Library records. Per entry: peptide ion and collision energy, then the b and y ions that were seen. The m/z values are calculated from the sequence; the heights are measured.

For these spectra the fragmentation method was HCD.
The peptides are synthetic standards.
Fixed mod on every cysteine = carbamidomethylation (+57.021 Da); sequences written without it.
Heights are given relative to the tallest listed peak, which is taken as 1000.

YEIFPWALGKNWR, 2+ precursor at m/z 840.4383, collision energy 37
175.119[190] (y1)
293.113[1000] (b2)
406.197[120] (b3)
475.241[50] (y3)
515.783[50] (y8²⁺)
553.266[30] (b4)
564.309[130] (y9²⁺)
660.358[170] (y5)
773.442[210] (y6)
844.479[280] (y7)
1030.558[200] (y8)
1127.611[850] (y9)
1274.679[170] (y10)
1387.763[40] (y11)

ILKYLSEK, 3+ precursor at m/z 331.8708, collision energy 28
147.113[240] (y1)
227.175[20] (b2)
276.155[90] (y2)
363.187[500] (y3)
384.219[200] (y6²⁺)
440.761[110] (y7²⁺)
476.271[230] (y4)
518.334[40] (b4)
639.335[1000] (y5)
767.430[240] (y6)

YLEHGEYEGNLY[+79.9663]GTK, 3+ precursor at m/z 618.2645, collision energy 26
147.113[180] (y1)
277.155[150] (b2)
305.182[400] (y3)
331.151[60] (y5²⁺)
365.164[50] (b6²⁺)
388.173[60] (y6²⁺)
416.684[150] (y7²⁺)
446.695[60] (b7²⁺)
511.217[200] (b8²⁺)
539.727[60] (b9²⁺)
548.212[1000] (y4)
596.749[170] (b10²⁺)
661.296[440] (y5)
729.320[560] (b6)
775.339[360] (y6)
788.819[70] (y13²⁺)
832.360[860] (y7)
845.361[160] (y14²⁺)
892.384[520] (b7)
1021.426[270] (b8)
1078.448[230] (b9)
1192.491[290] (b10)

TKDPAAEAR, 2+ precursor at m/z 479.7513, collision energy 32
175.119[70] (y1)
230.150[160] (b2)
246.156[110] (y2)
307.666[70] (y6²⁺)
345.177[180] (b3)
429.227[50] (y8²⁺)
446.236[30] (y4)
517.273[60] (y5)
614.326[1000] (y6)
729.353[410] (y7)

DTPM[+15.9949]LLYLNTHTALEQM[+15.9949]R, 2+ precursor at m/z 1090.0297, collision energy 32
175.119[295] (y1)
217.082[98] (b2)
314.135[213] (b3)
322.154[115] (y2)
450.213[443] (y3)
461.170[721] (b4)
574.254[853] (b5)
579.255[394] (y4)
608.791[98] (y10²⁺)
665.333[115] (y11²⁺)
687.338[541] (b6)
692.340[312] (y5)
746.864[312] (y12²⁺)
763.377[410] (y6)
803.406[197] (y13²⁺)
850.401[262] (b7)
859.948[180] (y14²⁺)
864.424[623] (y7)
865.427[213] (b15²⁺)
933.466[49] (y15²⁺)
963.486[131] (b8)
981.992[524] (y16²⁺)
1001.483[558] (y8)
1032.516[82] (y17²⁺)
1102.531[524] (y9)
1178.576[33] (b10)
1216.574[967] (y10)
1315.635[49] (b11)
1329.658[869] (y11)
1416.683[66] (b12)
1492.721[1000] (y12)
1605.805[328] (y13)
1718.889[115] (y14)

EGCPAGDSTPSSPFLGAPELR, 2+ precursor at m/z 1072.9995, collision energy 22
175.119[60] (y1)
347.102[60] (b3)
514.298[480] (y4)
515.192[50] (b5)
572.213[40] (b6)
642.357[280] (y6)
687.240[70] (b7)
755.441[60] (y7)
774.272[50] (b8)
875.320[210] (b9)
899.952[1000] (y18²⁺)
999.562[290] (y9)
1086.594[50] (y10)
1146.437[120] (b12)
1270.679[970] (y12)
1371.727[170] (y13)
1458.759[170] (y14)
1503.642[60] (b15)
1560.663[40] (b16)
1630.807[130] (y16)

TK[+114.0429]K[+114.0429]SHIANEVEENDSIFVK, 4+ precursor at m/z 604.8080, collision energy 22
147.113[60] (y1)
246.181[40] (y2)
393.250[70] (y3)
411.721[20] (y7²⁺)
413.214[70] (b9³⁺)
476.243[20] (y8²⁺)
489.251[20] (b11³⁺)
506.334[40] (y4)
532.266[50] (b12³⁺)
540.764[30] (y9²⁺)
554.797[90] (b8²⁺)
593.366[110] (y5)
608.622[30] (b14³⁺)
619.318[1000] (b9²⁺)
668.852[500] (b10²⁺)
708.393[140] (y6)
733.373[380] (b11²⁺)
797.895[120] (b12²⁺)
822.436[230] (y7)
951.478[160] (y8)
955.946[40] (b15²⁺)
1080.521[160] (y9)

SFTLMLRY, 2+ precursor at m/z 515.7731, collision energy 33
182.081[54] (y1)
235.108[272] (b2)
336.155[120] (b3)
338.182[65] (y2)
348.199[11] (y5²⁺)
425.236[11] (b7²⁺)
451.266[196] (y3)
582.307[652] (y4)
695.391[457] (y5)
796.439[1000] (y6)
849.465[22] (b7)
943.507[11] (y7)

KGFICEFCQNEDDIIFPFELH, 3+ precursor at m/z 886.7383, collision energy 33
156.077[430] (y1)
186.124[20] (b2)
269.161[310] (y2)
321.666[170] (y5²⁺)
333.192[80] (b3)
395.200[70] (y6²⁺)
398.203[140] (y3)
441.713[20] (b7²⁺)
446.276[340] (b4)
521.728[20] (b8²⁺)
545.272[120] (y4)
585.757[30] (b9²⁺)
606.307[210] (b5)
642.325[1000] (y5)
642.779[90] (b10²⁺)
707.300[160] (b11²⁺)
735.349[230] (b6)
764.813[20] (b12²⁺)
789.393[590] (y6)
822.327[80] (b13²⁺)
882.418[330] (b7)
902.477[280] (y7)
1015.561[30] (y8)
1042.448[150] (b8)
1130.588[40] (y9)
1170.507[130] (b9)
1245.615[40] (y10)
1284.550[30] (b10)
1643.646[10] (b13)

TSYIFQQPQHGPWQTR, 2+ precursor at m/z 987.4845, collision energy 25
352.150[125] (b3)
687.357[125] (y5)
744.379[500] (y6)
755.371[250] (y12²⁺)
811.913[125] (y13²⁺)
868.420[250] (b7)
881.438[125] (y7)
893.445[125] (y14²⁺)
965.473[125] (b8)
1106.549[1000] (y9)
1230.590[125] (b10)
1234.608[125] (y10)

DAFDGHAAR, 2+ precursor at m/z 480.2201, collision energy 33
175.119[250] (y1)
187.071[270] (b2)
227.630[90] (y4²⁺)
246.156[100] (y2)
256.140[220] (y5²⁺)
313.654[200] (y6²⁺)
317.193[290] (y3)
334.140[40] (b3)
387.188[430] (y7²⁺)
422.707[100] (y8²⁺)
454.252[170] (y4)
511.274[960] (y5)
626.300[1000] (y6)
643.247[20] (b6)
773.369[500] (y7)
844.406[30] (y8)

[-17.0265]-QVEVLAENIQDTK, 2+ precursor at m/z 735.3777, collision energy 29
147.113[60] (y1)
211.108[170] (b2)
248.160[110] (y2)
340.150[690] (b3)
363.187[170] (y3)
439.219[1000] (b4)
491.246[170] (y4)
516.272[30] (y9²⁺)
552.303[310] (b5)
565.806[10] (y10²⁺)
604.330[80] (y5)
623.340[110] (b6)
718.373[240] (y6)
752.383[30] (b7)
847.416[420] (y7)
918.453[970] (y8)
979.509[50] (b9)
1031.537[590] (y9)
1130.605[40] (y10)